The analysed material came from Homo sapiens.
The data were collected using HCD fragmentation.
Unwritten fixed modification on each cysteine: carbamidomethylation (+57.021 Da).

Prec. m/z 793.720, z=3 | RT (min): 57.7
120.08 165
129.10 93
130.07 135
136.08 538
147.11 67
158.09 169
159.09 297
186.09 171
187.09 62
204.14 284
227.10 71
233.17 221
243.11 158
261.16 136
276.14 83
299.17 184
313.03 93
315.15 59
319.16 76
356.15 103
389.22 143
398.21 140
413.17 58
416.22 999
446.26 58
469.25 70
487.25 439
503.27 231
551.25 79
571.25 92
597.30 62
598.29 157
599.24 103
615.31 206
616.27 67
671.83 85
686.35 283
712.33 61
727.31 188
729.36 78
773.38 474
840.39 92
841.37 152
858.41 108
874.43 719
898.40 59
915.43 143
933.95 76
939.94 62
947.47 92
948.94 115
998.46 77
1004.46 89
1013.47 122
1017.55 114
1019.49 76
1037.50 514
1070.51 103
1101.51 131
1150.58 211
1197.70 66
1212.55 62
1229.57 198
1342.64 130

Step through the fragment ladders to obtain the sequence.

The neutral mass is 2378.138 Da for the 3+ precursor at m/z 793.720.

Take water plus a proton (19.018) as the start and read the y series from the C-terminus:
y1 147.11: +128.09 = K
y2 204.14: +57.03 = G
y3 319.16: +115.02 = D
y4 416.22: +97.06 = P
y5 487.25: +71.03 = A
y6 615.31: +128.06 = Q
y7 686.35: +71.04 = A
y8 773.38: +87.03 = S
y9 874.43: +101.05 = T
y10 1037.50: +163.07 = Y
y11 1150.58: +113.08 = L/I
From the final y ion to the whole peptide (MH+): 1228.57 = an unresolved gap

The b-ion series, read from the N-terminus, with a start of 1.007 (one proton):
b2 261.16: +260.15 = a gap, perhaps F + L/I
b3 389.22: +128.06 = Q
b4 503.27: +114.05 = N
b6 729.36: +226.09 = a gap, perhaps E + P
b7 858.41: +129.05 = E
b8 915.43: +57.02 = G
b9 1101.51: +186.08 = W
b10 1229.57: +128.06 = Q
b11 1342.64: +113.07 = L/I

What the steps support is [gap 260.15]QN[gap 226.09]EGWQLYTSAQAPDGK; they leave the rest open. Leu and Ile weigh the same, so both are written L.

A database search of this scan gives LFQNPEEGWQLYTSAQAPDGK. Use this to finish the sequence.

260.15: LF, 260.152 by calculation
226.09: PE, 226.095 by calculation
The whole peptide comes to 2378.118 Da, against 2378.138 measured.

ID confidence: very high
Peaks accounted for: immonium F at 120.08; y1-H2O+ at 129.10; immonium Y at 136.08; y1+ at 147.11; immonium W at 159.09; y2+ at 204.14; int(PE) at 227.10; a2+ at 233.17; int(QN) at 243.11; b2+ at 261.16; int(FQ) at 276.14; int(WQ) at 315.15; y3+ at 319.16; int(PEE) at 356.15; b3+ at 389.22; y4-H2O+ at 398.21; int(PEEG) at 413.17; y4+ at 416.22; y5+ at 487.25; b4+ at 503.27; y6-H2O+ at 597.30; y6-NH3+ at 598.29; y6+ at 615.31; y7+ at 686.35; b6-NH3+ at 712.33; int(PEEGWQ) at 727.31; b6+ at 729.36; y8+ at 773.38; b7-H2O+ at 840.39; b7-NH3+ at 841.37; b7+ at 858.41; y9+ at 874.43; b8-NH3+ at 898.40; b8+ at 915.43; y10-H2O+ at 1019.49; y10+ at 1037.50; b9+ at 1101.51; y11+ at 1150.58; b10-NH3+ at 1212.55; b10+ at 1229.57; b11+ at 1342.64